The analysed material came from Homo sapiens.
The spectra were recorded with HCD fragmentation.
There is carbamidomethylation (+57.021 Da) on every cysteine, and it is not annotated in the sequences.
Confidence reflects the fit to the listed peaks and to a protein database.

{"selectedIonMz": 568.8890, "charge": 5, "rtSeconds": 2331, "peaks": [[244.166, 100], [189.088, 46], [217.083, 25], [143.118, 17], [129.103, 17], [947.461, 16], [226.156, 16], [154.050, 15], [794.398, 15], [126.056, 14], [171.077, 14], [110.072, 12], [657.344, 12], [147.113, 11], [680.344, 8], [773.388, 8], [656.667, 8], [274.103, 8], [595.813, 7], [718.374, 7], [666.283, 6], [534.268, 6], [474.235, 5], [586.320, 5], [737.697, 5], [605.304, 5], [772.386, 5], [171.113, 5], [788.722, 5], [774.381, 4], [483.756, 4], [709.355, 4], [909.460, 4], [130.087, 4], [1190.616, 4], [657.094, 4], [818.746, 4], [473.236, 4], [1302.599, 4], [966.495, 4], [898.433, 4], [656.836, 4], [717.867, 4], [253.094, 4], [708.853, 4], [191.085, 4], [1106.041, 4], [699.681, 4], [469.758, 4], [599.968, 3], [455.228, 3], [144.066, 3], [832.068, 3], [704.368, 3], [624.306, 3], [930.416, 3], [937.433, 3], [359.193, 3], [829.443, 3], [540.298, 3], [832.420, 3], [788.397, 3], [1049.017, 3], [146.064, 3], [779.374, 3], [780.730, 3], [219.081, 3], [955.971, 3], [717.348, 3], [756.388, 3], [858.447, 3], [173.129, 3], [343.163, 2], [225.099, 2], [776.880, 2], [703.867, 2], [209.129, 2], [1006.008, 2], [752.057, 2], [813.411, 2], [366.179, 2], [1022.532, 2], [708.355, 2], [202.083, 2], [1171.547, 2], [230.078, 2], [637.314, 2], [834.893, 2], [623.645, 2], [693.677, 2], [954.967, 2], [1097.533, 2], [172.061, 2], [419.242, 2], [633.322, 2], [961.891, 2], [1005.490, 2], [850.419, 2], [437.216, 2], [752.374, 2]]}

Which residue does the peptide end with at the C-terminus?
Lysine (K).

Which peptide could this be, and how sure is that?
1) SEGLNSTLKDHIMSHPALHDALNDPK [high]

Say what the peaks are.
244.17 → y2
189.09 → a2
217.08 → b2
143.12 → int. GL-CO
129.10 → y1-H2O
947.46 → y17-NH3 2+
226.16 → y2-H2O
110.07 → immonium H
147.11 → y1
680.34 → y18 3+
773.39 → y14 2+
274.10 → b3
595.81 → y11 2+
534.27 → int. PALHD
586.32 → y5
605.30 → int. PALHDA
772.39 → y7
171.11 → int. GL
909.46 → y8
130.09 → y1-NH3
1190.62 → y11
818.75 → y22 3+
473.24 → y4
966.50 → b18 2+
253.09 → int. DH
191.09 → int. MS-CO
455.23 → y8 2+
359.19 → y3
780.73 → y21 3+
219.08 → int. MS
955.97 → y17 2+
343.16 → int. LND
225.10 → int. SH
366.18 → int. DHI
1022.53 → y9
202.08 → int. NS
230.08 → int. ND
419.24 → int. HPAL
1005.49 → y9-NH3
437.22 → int. ALHD
752.37 → b21 3+

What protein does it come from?
tRNA:m(4)X modification enzyme TRM13 homolog (TRMT13, Q9NUP7), residues 130 to 155.

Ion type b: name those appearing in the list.
b2, b3, b18 and b21.